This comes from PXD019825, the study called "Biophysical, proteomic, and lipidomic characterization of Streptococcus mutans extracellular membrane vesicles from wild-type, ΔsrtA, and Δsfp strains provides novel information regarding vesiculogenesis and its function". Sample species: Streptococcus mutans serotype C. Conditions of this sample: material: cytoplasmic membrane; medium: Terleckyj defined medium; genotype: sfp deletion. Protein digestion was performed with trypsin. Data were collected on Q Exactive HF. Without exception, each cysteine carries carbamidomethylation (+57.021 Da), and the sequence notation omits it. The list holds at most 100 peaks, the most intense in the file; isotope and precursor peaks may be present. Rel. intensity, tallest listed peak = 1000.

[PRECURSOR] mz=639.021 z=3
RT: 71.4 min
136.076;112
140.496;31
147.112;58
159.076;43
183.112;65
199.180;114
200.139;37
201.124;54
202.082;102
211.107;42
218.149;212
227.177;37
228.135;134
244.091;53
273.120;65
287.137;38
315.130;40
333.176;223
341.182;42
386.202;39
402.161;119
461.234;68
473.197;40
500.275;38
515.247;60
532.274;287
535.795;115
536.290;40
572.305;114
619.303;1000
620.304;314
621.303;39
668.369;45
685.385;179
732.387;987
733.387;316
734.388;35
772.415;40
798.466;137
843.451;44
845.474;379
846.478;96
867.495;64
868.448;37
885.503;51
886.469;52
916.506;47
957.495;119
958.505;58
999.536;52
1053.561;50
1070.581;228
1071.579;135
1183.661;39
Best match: LNSKEILSNALISAQDAK (confident)
Calculated monoisotopic mass: 1914.0422 Da; Intensity explained: 89%; Bonds covered: 14 of 17; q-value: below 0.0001; Protein: 5'-nucleotidase C-terminal domain-containing protein (IGS65_002255, A0AAX1K3E7); Observed mass: 1914.041 Da; Residues the ladder does not order: L1-N2, S3-E5
Fragment ions:
y1: 147.112
int(SA): 159.076
int(IL-CO): 199.180
a2: 200.139
y2-NH3: 201.124
int(NS): 202.082
b2-NH3: 211.107
y2: 218.149
int(IL): 227.177
b2: 228.135
int(QD): 244.091
int(SNA): 273.120
int(AQD): 315.130
y3: 333.176
int(LSNA): 386.202
int(SAQD): 402.161
y4: 461.234
b9++: 500.275
y5-NH3: 515.247
y5: 532.274
b10++: 535.795
b5: 572.305
y6: 619.303
y6 13C: 620.304
y6 13C2: 621.303
b6: 685.385
y7: 732.387
y7 13C: 733.387
y7 13C2: 734.388
b7: 798.466
y8: 845.474
y8 13C: 846.478
b8-H2O: 867.495
b8: 885.503
y9: 916.506
b9: 999.536
b10-NH3: 1053.561
b10: 1070.581
b10 13C: 1071.579
b11: 1183.661